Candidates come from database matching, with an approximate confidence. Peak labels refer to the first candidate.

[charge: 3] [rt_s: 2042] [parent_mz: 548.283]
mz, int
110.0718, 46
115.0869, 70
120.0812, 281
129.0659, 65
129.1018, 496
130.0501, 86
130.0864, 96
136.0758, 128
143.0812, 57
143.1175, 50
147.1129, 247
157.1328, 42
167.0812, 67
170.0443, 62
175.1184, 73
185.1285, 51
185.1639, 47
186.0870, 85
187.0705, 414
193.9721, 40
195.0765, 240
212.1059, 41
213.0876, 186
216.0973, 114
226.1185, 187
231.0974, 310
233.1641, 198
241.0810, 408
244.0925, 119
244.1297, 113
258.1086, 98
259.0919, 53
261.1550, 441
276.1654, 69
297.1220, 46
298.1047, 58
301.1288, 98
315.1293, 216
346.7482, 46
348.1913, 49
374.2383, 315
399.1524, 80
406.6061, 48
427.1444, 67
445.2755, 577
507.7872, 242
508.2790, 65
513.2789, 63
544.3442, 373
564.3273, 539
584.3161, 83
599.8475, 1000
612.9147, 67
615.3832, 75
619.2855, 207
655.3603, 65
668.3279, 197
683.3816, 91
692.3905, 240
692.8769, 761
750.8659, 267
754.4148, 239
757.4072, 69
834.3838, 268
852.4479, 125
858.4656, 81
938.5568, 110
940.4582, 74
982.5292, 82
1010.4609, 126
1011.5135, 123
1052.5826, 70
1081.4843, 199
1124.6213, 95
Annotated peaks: y1 = 147.1129, y2 = 261.1550, y3 = 374.2383, y4 = 445.2755, y5 = 544.3442, y6 = 615.3832, y9 = 858.4656, y10(2+) = 507.7872, y11(2+) = 564.3273, y12(2+) = 599.8475, y14(2+) = 692.8769, y15(2+) = 757.4072, b2 = 259.0919, y1-H2O = 129.1018, y1-NH3 = 130.0864, y2-NH3 = 244.1297, y13-H2O(2+) = 655.3603, b2-H2O = 241.0810, b3-H2O = 298.1047, b4-H2O = 427.1444, b10-H2O = 1010.4609, b11-H2O = 1081.4843, a2 = 231.0974, AA-CO internal = 115.0869, AA internal = 143.0812, AL-CO internal = 157.1328, AL internal = 185.1285, EG internal = 187.0705, GDA internal = 244.0925, GQ(+0.98)A internal = 258.1086, GDAA internal = 315.1293
Sequence: EEGQ(+0.98)ALRGDAAVALNK
Confidence in the match: 99%
Mods: deamidation on Q4
Theoretical neutral mass: 1641.8322 Da
Explained intensity: 61%
Backbone bonds with an ion: 12 of 15
Source protein: Ras-related protein Rab-17 (RAB17, Q9H0T7)
Protein positions: 186-201
Stretches of unproven order: G3-Q4, G8-A10

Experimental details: The sample analysed here came from Homo sapiens. Fragmentation = HCD.